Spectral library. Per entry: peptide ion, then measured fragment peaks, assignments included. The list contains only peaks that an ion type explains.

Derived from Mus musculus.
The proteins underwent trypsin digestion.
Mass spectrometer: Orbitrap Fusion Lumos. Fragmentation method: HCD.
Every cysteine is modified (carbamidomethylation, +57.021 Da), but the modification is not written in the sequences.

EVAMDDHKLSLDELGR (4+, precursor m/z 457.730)
```
175.119 ... 46% (y1)
201.124 ... 37% (a2)
211.106 ... 13% (b2-H2O)
232.140 ... 100% (y2)
282.143 ... 15% (b3-H2O)
345.224 ... 55% (y3)
474.271 ... 55% (y4)
533.928 ... 26% (y14 3+)
589.295 ... 34% (y5)
699.355 ... 26% (y12 2+)
789.406 ... 44% (y7)
902.495 ... 33% (y8)
```
Est. probability: 99%